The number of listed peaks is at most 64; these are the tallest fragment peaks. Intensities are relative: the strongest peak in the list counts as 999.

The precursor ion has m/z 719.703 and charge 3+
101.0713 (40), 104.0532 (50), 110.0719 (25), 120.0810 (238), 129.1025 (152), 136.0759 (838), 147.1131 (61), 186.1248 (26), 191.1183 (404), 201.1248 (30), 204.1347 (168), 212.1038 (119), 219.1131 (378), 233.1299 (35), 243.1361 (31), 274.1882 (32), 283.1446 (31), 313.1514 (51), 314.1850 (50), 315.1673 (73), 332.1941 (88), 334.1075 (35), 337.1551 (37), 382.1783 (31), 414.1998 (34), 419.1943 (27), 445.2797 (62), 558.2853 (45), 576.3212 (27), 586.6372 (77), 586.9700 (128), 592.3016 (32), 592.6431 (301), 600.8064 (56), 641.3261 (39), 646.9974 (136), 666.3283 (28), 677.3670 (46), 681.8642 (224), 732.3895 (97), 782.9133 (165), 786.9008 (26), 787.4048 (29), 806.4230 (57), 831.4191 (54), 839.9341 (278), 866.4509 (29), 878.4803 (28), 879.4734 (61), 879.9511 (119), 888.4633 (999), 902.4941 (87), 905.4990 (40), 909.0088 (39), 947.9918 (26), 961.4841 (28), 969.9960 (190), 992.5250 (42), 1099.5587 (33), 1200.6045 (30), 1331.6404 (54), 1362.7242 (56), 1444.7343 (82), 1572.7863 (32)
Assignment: AFYPNTTPVRGFETMLQGK
Estimated confidence: high
Lower-ranked matches: -
Modified residues: none; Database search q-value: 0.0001; Protein: Coenzyme F420 hydrogenase subunit alpha (fruA, Q6LXG9); Residues: 32-50; Observed mass: 2156.087 Da; Stretches of unproven order: A1-F2, P8-E13
Assignments: 101.0713 -> immonium Q; 104.0532 -> immonium M; 120.0810 -> immonium F; 129.1025 -> y1-H2O+; 136.0759 -> immonium Y; 147.1131 -> y1+; 186.1248 -> y2-H2O+; 191.1183 -> a2+; 204.1347 -> y2+; 212.1038 -> int(PN); 219.1131 -> b2+; 313.1514 -> int(PNT); 314.1850 -> y3-H2O+; 315.1673 -> y3-NH3+; 332.1941 -> y3+; 382.1783 -> b3+; 414.1998 -> int(PNTT); 445.2797 -> y4+; 576.3212 -> y5+; 592.6431 -> y16+++; 646.9974 -> y17+++; 677.3670 -> y6+; 681.8642 -> y12++; 732.3895 -> y13++; 782.9133 -> y14++; 831.4191 -> y15-NH3++; 839.9341 -> y15++; 879.9511 -> y16-NH3++; 888.4633 -> y16++; 961.4841 -> y17-NH3++; 969.9960 -> y17++; 1362.7242 -> y12+

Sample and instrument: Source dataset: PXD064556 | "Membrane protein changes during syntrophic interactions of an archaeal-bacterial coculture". Species in the dataset: Nitratidesulfovibrio vulgaris str. Hildenborough and Methanococcus maripaludis S2. Experimental condition: treatment: monoculture; material: whole cells; medium: CCMA medium, anaerobic, 37 °C; time: stationary phase. The proteins had been digested by trypsin. Note that the data were acquired on Orbitrap Exploris 480 with HCD fragmentation.